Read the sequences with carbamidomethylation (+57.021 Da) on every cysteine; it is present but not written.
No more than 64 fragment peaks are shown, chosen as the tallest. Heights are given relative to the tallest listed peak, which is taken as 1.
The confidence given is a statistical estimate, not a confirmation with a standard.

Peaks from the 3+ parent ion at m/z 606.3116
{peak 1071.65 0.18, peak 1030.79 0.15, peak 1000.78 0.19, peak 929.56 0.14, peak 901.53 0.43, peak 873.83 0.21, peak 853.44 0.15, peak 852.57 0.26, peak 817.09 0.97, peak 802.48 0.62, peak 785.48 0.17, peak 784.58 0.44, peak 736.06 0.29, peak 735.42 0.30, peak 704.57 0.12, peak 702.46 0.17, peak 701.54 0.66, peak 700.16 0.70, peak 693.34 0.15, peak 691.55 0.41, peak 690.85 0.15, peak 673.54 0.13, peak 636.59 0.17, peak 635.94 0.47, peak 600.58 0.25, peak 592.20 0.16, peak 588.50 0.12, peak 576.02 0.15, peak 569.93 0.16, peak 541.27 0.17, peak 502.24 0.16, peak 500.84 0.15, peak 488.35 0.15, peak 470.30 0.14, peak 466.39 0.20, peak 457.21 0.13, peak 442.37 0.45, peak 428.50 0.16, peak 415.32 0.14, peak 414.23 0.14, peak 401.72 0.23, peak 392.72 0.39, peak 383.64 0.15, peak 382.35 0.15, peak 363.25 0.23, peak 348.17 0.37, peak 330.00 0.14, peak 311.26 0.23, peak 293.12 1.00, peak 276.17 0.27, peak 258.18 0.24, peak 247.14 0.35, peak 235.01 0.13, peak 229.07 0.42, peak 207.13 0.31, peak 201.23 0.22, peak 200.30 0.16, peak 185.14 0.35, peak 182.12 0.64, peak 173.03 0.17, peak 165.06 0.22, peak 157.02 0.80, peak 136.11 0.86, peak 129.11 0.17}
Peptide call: LAYAQAQAAIDGRPDEK 0.99
Modified residues: none | Formula: C78H125N23O27 | Theoretical neutral mass: 1815.9115 Da | Explained intensity: 39% | Backbone bonds with an ion: 11 of 16 | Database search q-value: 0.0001 | Protein's organism: Methylorubrum extorquens | Order taken from the database: A6-Q7, I10-D11, G12-R13, P14-D15, E16-K17
Labelled peaks: 129.11 -> y1-H2O, 136.11 -> Y immonium, 157.02 -> a2, 185.14 -> b2, 258.18 -> y2-H2O, 276.17 -> y2, 348.17 -> b3, 488.35 -> y4, 500.84 -> y9 2+, 635.94 -> y12 2+, 700.16 -> y13 2+, 701.54 -> y6, 702.46 -> y6 isotope, 735.42 -> y14 2+, 817.09 -> y15 2+, 852.57 -> y16 2+, 929.56 -> y8, 1071.65 -> y10

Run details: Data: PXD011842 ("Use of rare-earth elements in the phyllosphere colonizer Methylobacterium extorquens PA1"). Source organism: Methylorubrum extorquens PA1. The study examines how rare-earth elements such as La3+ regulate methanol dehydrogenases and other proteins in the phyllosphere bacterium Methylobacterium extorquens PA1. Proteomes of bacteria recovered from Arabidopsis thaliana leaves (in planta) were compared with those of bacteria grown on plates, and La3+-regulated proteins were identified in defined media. Experimental condition: strain: PA1; material: bacterial cells. The digestion used trypsin. How were the spectra acquired? On Orbitrap Fusion, using HCD. Fragment m/z values are accurate only to about 0.5.